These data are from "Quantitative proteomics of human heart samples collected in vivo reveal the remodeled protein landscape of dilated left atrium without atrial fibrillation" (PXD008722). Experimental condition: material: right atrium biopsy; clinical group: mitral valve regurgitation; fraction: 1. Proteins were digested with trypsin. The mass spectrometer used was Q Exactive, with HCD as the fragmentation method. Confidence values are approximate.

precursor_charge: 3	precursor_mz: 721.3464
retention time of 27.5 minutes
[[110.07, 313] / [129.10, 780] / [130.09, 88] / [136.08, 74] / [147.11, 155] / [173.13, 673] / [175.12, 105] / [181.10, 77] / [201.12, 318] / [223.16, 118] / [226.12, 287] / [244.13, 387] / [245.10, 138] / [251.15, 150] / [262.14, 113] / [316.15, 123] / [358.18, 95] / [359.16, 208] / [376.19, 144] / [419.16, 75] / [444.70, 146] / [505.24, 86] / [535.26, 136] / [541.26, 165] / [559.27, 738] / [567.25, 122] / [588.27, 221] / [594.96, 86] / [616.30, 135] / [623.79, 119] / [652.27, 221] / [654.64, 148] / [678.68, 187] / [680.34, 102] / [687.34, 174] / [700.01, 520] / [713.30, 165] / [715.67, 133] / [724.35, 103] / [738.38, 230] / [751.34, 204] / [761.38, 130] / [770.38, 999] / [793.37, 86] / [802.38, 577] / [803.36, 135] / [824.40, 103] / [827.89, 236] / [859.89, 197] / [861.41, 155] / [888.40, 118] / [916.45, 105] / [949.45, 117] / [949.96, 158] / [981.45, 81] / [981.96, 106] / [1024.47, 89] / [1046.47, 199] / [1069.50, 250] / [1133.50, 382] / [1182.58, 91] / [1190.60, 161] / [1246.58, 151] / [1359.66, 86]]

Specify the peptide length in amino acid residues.
Its length is 20 residues.

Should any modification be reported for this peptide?
Affirmative: oxidation on M7 and oxidation on M15.

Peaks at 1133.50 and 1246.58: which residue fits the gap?
Gap of 113.08 observed, consistent with residue mass 113.08 for leucine or isoleucine (L/I).

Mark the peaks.
175.12 is y1, 376.19 is y4, 505.24 is y5, 652.27 is y6, 751.34 is y7, 888.40 is y8, 444.70 is y8^2, 1046.47 is y10, 1133.50 is y11, 567.25 is y11^2, 1246.58 is y12, 623.79 is y12^2, 1359.66 is y13, 680.34 is y13^2, 802.38 is y15^2, 859.89 is y16^2, 616.30 is y17^3, 981.45 is y18^2, 654.64 is y18^3, 201.12 is b2, 316.15 is b3, 559.27 is b5, 803.36 is b7, 358.18 is y4-H2O, 588.27 is y6-CH4SO, 687.34 is y7-CH4SO, 824.40 is y8-CH4SO, 1069.50 is y11-CH4SO, 535.26 is y11-CH4SO^2, 1182.58 is y12-CH4SO, 770.38 is y15-CH4SO^2, 793.37 is y15-H2O^2, 827.89 is y16-CH4SO^2, 949.45 is y18-CH4SO^2, 541.26 is b5-H2O, 173.13 is a2, 700.01 is prec-CH4SO^3, 715.67 is prec-NH3^3, 244.13 is DK internal, 245.10 is PM[Oxidation] internal, 359.16 is DKD internal, 110.07 is immonium H, 949.96 is y18-CH4SO^2 iso1, 981.96 is y18^2 iso1

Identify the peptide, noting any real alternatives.
SLDKDPM[Oxidation]LLSGTHVM[Oxidation]EGSGR, 0.99